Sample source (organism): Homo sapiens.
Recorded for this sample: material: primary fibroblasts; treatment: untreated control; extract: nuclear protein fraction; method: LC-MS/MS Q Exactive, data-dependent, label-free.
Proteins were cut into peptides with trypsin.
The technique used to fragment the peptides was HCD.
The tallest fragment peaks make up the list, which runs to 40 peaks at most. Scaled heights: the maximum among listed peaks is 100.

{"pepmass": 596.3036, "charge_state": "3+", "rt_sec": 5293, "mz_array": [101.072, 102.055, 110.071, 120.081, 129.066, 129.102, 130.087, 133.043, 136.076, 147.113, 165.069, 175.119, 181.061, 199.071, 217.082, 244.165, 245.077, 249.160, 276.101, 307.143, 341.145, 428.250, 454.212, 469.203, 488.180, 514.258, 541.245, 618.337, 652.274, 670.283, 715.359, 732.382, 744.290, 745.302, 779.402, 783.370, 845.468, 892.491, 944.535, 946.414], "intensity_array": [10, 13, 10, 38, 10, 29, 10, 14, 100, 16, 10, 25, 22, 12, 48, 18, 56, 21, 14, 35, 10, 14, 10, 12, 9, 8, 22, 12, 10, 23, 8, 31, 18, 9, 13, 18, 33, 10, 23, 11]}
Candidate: M(+15.99)QPDQQVVINC(+57.02)AIVR - confident
Mods: oxidation on M1 and carbamidomethylation on C11
Molecular formula: C74H127N23O24S2
Monoisotopic mass: 1785.8866 Da
Intensity explained: 25%
Backbone bonds with an ion: 7 of 14
Source protein: Vasodilator-stimulated phosphoprotein (VASP, P50552)
Taxon: Homo sapiens
Measured neutral mass: 1785.889 Da
Order not fixed by the main ion series: M1-Q2, P3-D4, Q5-V7, C11-V14
Fragment matches:
175.119: y1+
618.337: y5+
732.382: y6+
845.468: y7+
944.535: y8+
276.101: b2+
488.180: b4+
715.359: y6-NH3+
341.145: int. QPD
469.203: int. QPDQ
101.072: imm Q
133.043: imm C(cam)